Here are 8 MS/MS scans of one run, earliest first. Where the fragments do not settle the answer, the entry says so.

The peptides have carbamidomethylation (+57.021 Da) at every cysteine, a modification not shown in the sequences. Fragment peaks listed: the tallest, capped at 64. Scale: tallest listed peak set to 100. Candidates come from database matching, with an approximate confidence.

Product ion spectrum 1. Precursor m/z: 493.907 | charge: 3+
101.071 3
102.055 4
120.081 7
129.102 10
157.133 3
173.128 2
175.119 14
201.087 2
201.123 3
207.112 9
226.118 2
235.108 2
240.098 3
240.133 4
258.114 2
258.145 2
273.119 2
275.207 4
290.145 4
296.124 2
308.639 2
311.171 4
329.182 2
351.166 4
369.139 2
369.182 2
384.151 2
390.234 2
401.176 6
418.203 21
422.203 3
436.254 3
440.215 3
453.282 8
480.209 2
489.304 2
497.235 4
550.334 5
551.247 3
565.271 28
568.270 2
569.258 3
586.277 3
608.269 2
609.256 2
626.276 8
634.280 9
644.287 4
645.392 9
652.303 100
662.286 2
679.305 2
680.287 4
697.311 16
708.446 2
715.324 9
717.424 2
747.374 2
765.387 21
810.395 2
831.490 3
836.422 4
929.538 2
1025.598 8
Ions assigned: 175.119 is y1+ +R; 290.145 is y2+ +D; 418.203 is y3+ +Q; 565.271 is y4+ +F; 652.303 is y5+ +S; 765.387 is y6+ +I; 836.422 is y7+ +A; 258.145 is b2+ +EK; 644.287 is b5+ +EQE; 715.324 is b6+ +A; 273.119 is y2-NH3+; 401.176 is y3-NH3+; 747.374 is y6-H2O+; 240.133 is b2-H2O+; 497.235 is b4-H2O+; 626.276 is b5-H2O+; 697.311 is b6-H2O+; 810.395 is b7-H2O+; 102.055 is a1+; 173.128 is int(IS-CO); 201.087 is int(EA); 201.123 is int(IS); 207.112 is int(SF-CO); 235.108 is int(SF); 101.071 is imm Q; 120.081 is imm F
Proposed peptides:
* EKEQEAISFQDR (99%)
Modifications: none
Cleavages seen: 8 of 11
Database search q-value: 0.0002
Stretches of unproven order: E1-K2, E3-E5

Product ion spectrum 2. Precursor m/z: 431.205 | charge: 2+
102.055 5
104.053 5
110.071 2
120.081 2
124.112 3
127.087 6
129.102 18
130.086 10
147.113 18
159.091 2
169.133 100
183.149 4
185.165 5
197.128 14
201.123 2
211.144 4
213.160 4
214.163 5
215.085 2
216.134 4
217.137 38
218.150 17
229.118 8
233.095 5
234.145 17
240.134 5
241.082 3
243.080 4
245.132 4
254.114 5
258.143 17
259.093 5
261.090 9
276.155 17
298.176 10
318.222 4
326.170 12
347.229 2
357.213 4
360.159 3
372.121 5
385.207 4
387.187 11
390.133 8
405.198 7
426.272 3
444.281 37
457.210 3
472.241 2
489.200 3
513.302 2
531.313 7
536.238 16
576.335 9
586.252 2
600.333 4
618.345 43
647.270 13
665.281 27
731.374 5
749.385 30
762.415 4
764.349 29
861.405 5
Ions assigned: 147.113 is y1+ +K; 276.155 is y2+ +E; 536.238 is y4+ +EM; 229.118 is b2+ +EV; 326.170 is b3+ +P; 586.252 is b5+ +EM; 129.102 is y1-H2O+; 130.086 is y1-NH3+; 258.143 is y2-H2O+; 102.055 is a1+; 201.123 is a2+; 298.176 is a3+; 861.405 is precursor+; 104.053 is imm M
Proposed peptides:
* EVPEMEK (50%)
* EVPMEEK (25%)
The order of two neighbouring residues is in doubt.

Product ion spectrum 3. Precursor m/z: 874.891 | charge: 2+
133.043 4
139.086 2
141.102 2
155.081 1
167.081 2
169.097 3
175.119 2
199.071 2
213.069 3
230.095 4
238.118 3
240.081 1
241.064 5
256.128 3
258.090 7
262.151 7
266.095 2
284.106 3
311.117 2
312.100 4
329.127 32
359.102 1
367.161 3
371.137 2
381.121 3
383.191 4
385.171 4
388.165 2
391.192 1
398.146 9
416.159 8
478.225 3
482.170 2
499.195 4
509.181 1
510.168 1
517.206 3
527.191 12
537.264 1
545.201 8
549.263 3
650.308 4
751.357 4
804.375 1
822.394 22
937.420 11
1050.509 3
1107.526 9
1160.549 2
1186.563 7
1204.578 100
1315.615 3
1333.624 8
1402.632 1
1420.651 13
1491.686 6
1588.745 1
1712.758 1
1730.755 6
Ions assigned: 175.119 is y1+ +R; 262.151 is y2+ +S; 391.192 is y3+ +E; 478.225 is y4+ +S; 549.263 is y5+ +A; 650.308 is y6+ +T; 751.357 is y7+ +T; 822.394 is y8+ +A; 937.420 is y9+ +D; 1050.509 is y10+ +L; 1107.526 is y11+ +G; 1204.578 is y12+ +P; 1333.624 is y13+ +E; 1420.651 is y14+ +S; 1491.686 is y15+ +A; 1588.745 is y16+ +P; 258.090 is b2+ +CP; 329.127 is b3+ +A; 416.159 is b4+ +S; 545.201 is b5+ +E; 1186.563 is y12-H2O+; 1315.615 is y13-H2O+; 1402.632 is y14-H2O+; 240.081 is b2-H2O+; 311.117 is b3-H2O+; 398.146 is b4-H2O+; 527.191 is b5-H2O+; 133.043 is a1+; 230.095 is a2+; 388.165 is a4+; 517.206 is a5+; 141.102 is int(PA-CO); 155.081 is int(PG); 169.097 is int(PA); 238.118 is int(PAS-H2O); 256.128 is int(PAS); 383.191 is int(PGLD); 385.171 is int(PASE)
Proposed peptides:
* CPASEPGLDATTASESR (99%)
Modifications: only the fixed ones
Cleavages seen: 16 of 16
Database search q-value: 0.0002
Stretches of unproven order: none

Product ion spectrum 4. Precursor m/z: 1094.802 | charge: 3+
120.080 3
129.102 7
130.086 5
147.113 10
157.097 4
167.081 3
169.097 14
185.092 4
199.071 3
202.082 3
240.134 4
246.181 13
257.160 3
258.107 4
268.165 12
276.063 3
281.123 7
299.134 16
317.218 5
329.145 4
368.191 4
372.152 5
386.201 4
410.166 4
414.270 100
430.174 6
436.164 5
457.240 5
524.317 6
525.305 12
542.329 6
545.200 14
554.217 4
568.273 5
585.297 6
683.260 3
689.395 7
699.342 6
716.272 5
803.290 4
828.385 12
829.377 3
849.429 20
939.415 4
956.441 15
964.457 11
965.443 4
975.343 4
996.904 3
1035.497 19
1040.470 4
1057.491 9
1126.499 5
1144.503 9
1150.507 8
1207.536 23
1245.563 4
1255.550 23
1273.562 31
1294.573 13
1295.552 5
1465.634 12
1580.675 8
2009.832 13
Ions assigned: 147.113 is y1+ +K; 246.181 is y2+ +V; 317.218 is y3+ +A; 414.270 is y4+ +P; 542.329 is y5+ +Q; 689.395 is y6+ +F; 849.429 is y7+ +C; 964.457 is y8+ +D; 1035.497 is y9+ +A; 1150.507 is y10+ +D; 1207.536 is y11+ +G; 1294.573 is y12+ +S; 1465.634 is y14+ +GN; 1580.675 is y15+ +D; 2009.832 is y19+; 257.160 is b2+ +KQ; 386.201 is b3+ +E; 457.240 is b4+ +A; 585.297 is b5+ +Q; 699.342 is b6+ +N; 828.385 is b7+ +E; 956.441 is b8+ +Q; 1057.491 is b9+ +T; 1273.562 is b11+ +SE; 129.102 is y1-H2O+; 130.086 is y1-NH3+; 525.305 is y5-NH3+; 996.904 is y19-NH3++; 240.134 is b2-NH3+; 120.080 is b2-H2O++; 368.191 is b3-H2O+; 185.092 is b3-NH3++; 568.273 is b5-NH3+; 939.415 is b8-NH3+; 1040.470 is b9-NH3+; 1126.499 is b10-H2O+; 1255.550 is b11-H2O+; 1245.563 is a11+; 169.097 is int(PA); 202.082 is int(SN); 258.107 is int(QE); 268.165 is int(PAV); 276.063 is int(DC); 281.123 is int(PSN-H2O); 299.134 is int(PSN); 329.145 is int(QEA); 372.152 is int(QNE); 430.174 is int(PSNM); 436.164 is int(CFQ); 545.200 is int(PSNMD)
Proposed peptides:
* KQEAQNEQTSEPSNMDGNSGDADCFQPAVK (99%)
Modifications: only the fixed ones
Cleavages seen: 23 of 29
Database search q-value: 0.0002
Stretches of unproven order: K1-Q2, S10-E11, P12-M15, G17-N18

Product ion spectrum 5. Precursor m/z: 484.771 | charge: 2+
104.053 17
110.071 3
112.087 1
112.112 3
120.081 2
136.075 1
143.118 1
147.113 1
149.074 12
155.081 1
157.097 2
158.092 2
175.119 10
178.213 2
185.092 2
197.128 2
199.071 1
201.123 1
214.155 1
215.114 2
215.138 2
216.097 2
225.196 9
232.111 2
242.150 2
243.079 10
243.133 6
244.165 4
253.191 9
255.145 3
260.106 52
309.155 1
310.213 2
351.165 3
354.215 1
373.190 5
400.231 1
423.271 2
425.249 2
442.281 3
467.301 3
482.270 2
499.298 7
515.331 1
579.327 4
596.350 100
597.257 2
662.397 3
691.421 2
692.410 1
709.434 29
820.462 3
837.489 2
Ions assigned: 175.119 is y1+ +R; 442.281 is y4+ +PGL; 499.298 is y5+ +G; 596.350 is y6+ +P; 709.434 is y7+ +L; 837.489 is y8+ +Q; 260.106 is b2+ +MQ; 373.190 is b3+ +L; 158.092 is y1-NH3+; 425.249 is y4-NH3+; 482.270 is y5-NH3+; 579.327 is y6-NH3+; 692.410 is y7-NH3+; 820.462 is y8-NH3+; 243.079 is b2-NH3+; 232.111 is a2+; 155.081 is int(PG); 214.155 is int(QL-CO); 242.150 is int(QL); 309.155 is int(PGPG); 104.053 is imm M; 112.087 is imm R-NH3
Proposed peptides:
* MQLPGPGLR (99%)
Modifications: none
Cleavages seen: 6 of 8
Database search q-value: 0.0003
Stretches of unproven order: P6-L8

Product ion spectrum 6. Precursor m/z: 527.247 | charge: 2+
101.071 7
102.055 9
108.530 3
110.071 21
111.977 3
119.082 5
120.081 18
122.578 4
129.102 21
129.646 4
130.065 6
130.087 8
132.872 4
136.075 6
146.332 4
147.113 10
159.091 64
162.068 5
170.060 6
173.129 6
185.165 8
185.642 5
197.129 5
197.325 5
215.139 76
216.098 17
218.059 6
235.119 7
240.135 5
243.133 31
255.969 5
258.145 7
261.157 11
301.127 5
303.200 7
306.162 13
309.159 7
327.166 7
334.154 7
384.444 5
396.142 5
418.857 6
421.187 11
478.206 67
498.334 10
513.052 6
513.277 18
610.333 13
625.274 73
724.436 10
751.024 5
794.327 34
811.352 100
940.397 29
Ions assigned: 147.113 is y1+ +K; 261.157 is y2+ +N; 421.187 is y3+ +C; 478.206 is y4+ +G; 625.274 is y5+ +F; 811.352 is y6+ +W; 940.397 is y7+ +E; 243.133 is b2+ +LE; 129.102 is y1-H2O+; 130.087 is y1-NH3+; 794.327 is y6-NH3+; 215.139 is a2+; 218.059 is int(GC); 306.162 is int(WF-CO); 334.154 is int(WF); 102.055 is imm E; 120.081 is imm F; 159.091 is imm W
Proposed peptides:
* LEWFGCNK (99%)
Modifications: only the fixed ones
Cleavages seen: 7 of 7
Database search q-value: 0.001
Stretches of unproven order: none

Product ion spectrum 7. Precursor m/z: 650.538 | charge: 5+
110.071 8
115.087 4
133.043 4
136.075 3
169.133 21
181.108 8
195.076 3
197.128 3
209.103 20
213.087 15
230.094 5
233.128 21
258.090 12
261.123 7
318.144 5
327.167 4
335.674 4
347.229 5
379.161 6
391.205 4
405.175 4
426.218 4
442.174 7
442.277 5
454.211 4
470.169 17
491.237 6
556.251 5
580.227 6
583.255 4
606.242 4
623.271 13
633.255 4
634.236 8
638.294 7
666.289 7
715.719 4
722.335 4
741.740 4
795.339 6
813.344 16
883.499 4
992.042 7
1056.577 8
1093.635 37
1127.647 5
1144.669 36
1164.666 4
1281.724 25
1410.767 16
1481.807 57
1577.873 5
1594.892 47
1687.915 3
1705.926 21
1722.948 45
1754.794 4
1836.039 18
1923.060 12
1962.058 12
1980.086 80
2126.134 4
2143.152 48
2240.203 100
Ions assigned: 442.277 is y4+; 1144.669 is y11+; 1281.724 is y12+ +H; 1410.767 is y13+ +E; 1481.807 is y14+ +A; 1594.892 is y15+ +L; 1722.948 is y16+ +Q; 1836.039 is y17+ +L; 1923.060 is y18+ +S; 1980.086 is y19+ +G; 2143.152 is y20+ +Y; 2240.203 is y21+ +P; 813.344 is b7+; 1127.647 is y11-NH3+; 1577.873 is y15-NH3+; 1705.926 is y16-NH3+; 2126.134 is y20-NH3+; 213.087 is b2-H2O+; 795.339 is b7-H2O+; 169.133 is int(PV-CO); 181.108 is int(HA-CO); 197.128 is int(PV); 209.103 is int(HA); 230.094 is int(PC-CO); 233.128 is int(PY-CO); 258.090 is int(PC); 261.123 is int(PY); 318.144 is int(PYG); 405.175 is int(PYGS); 454.211 is int(PCPV); 470.169 is int(PDPC); 666.289 is int(PDPCPV); 110.071 is imm H; 133.043 is imm C(cam); 136.075 is imm Y
Proposed peptides:
* ETLPDPCPVPYGSLQLAEHPHALAGRPGLR (90%)
Modifications: only the fixed ones
Cleavages seen: 13 of 29
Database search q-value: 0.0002
Stretches of unproven order: E1-C7, P8-V9, P20-R26, P27-R30

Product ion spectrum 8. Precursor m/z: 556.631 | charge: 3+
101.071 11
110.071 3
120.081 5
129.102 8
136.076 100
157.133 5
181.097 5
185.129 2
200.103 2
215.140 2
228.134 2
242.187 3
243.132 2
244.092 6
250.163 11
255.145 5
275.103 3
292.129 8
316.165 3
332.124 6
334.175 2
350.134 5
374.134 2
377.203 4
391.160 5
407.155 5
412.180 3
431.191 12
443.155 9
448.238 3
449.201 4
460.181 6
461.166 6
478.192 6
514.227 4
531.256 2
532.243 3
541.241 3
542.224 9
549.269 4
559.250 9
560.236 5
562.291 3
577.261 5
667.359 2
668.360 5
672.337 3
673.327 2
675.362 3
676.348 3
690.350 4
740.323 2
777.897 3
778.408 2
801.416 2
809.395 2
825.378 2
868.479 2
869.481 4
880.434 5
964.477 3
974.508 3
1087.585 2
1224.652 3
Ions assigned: 377.203 is y3+ +TEK; 448.238 is y4+ +A; 675.362 is y6+ +NL; 974.508 is y9+ +DAL; 1087.585 is y10+ +L; 1224.652 is y11+ +H; 777.897 is y14++ +AQM; 185.129 is b2+ +LA; 809.395 is b7+; 880.434 is b8+ +A; 129.102 is y1-H2O+; 676.348 is b6-H2O+; 157.133 is a2+; 101.071 is imm Q; 110.071 is imm H
Proposed peptides:
* LAQMHLDALNLATEK (90%)
Modifications: none
Cleavages seen: 10 of 14
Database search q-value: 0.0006
Stretches of unproven order: Q3-M4, N10-L11, T13-K15

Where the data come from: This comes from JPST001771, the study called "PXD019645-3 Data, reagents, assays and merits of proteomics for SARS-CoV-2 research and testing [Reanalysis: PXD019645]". Cell lysates digested, peptides fractionated into many fractions (possibly stable isotope labelled), analysed by LC-MS/MS on an Orbitrap Fusion Lumos; reanalysed with MaxQuant. Sample conditions: material: cells. Proteolysis was carried out with trypsin. Measurements were performed with Orbitrap Fusion Lumos as the instrument.